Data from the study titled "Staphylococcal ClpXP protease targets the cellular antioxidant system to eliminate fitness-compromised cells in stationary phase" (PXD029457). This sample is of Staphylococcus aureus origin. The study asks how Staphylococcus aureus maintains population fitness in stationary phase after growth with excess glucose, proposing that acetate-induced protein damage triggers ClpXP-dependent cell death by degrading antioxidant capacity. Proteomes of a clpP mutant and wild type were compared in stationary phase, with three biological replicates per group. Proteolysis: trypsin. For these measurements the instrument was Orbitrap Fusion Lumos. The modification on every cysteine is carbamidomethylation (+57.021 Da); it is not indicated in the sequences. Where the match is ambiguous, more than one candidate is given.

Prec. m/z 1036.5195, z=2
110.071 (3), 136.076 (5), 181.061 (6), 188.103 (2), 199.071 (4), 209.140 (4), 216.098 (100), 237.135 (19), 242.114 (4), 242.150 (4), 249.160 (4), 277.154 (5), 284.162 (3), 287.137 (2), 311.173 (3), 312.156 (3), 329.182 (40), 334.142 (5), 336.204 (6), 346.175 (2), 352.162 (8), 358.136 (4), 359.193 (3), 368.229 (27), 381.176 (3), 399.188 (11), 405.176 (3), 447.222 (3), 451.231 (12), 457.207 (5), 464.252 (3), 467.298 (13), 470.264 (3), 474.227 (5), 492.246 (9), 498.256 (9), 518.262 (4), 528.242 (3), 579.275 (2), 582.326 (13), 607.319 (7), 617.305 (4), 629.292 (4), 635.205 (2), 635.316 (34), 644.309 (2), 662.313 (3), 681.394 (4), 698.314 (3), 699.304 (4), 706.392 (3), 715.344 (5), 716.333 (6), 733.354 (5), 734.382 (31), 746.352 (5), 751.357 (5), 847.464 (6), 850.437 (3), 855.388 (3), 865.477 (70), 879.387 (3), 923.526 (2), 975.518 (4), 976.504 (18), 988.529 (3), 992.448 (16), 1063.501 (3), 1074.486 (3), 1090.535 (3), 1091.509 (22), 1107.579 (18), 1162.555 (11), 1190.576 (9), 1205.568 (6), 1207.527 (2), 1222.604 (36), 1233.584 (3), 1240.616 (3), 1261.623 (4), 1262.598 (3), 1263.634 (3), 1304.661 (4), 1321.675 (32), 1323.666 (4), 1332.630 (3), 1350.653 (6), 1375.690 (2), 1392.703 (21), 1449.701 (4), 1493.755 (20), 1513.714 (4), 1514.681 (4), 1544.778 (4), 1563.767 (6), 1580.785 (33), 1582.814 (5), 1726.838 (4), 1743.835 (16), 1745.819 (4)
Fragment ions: 368.229 [y3 +HVL] | 467.298 [y4 +V] | 582.326 [y5 +D] | 681.394 [y6 +V] | 865.477 [y8 +PS] | 1107.579 [y10 +NQ] | 1222.604 [y11 +D] | 1321.675 [y12 +V] | 1392.703 [y13 +A] | 1493.755 [y14 +T] | 1580.785 [y15 +S] | 1743.835 [y16 +Y] | 216.098 [b2 +SQ] | 329.182 [b3 +I] | 492.246 [b4 +Y] | 579.275 [b5 +S] | 751.357 [b7 +TA] | 850.437 [b8 +V] | 847.464 [y8-H2O] | 975.518 [y9-H2O] | 976.504 [y9-NH3] | 1205.568 [y11-NH3] | 1304.661 [y12-NH3] | 1375.690 [y13-NH3] | 1563.767 [y15-NH3] | 1726.838 [y16-NH3] | 199.071 [b2-NH3] | 311.173 [b3-H2O] | 312.156 [b3-NH3] | 662.313 [b6-H2O] | 733.354 [b7-H2O] | 188.103 [a2] | 464.252 [a4] | 209.140 [int(VH-CO)] | 237.135 [int(VH)] | 242.150 [int(QI)] | 249.160 [int(IY-CO)] | 277.154 [int(IY)] | 284.162 [int(PSV)] | 336.204 [int(VHV)] | 352.162 [int(DVH)] | 358.136 [int(DNQ)] | 359.193 [int(STAV)] | 399.188 [int(PSVD)] | 451.231 [int(VDVH)] | 457.207 [int(VDNQ)] | 498.256 [int(PSVDV)] | 635.316 [int(PSVDVH)] | 110.071 [H immonium] | 136.076 [Y immonium]
Candidates, best first:
- SQIYSTAVDNQPSVDVHVL 99%
Mods: none
Theoretical neutral mass: 2071.0222 Da
Intensity explained: 73%
Bonds covered: 13 of 18
Peptide ends: one end was not made by the enzyme
Order not shown by the fragments: S1-Q2, N10-Q11, P12-S13, H17-L19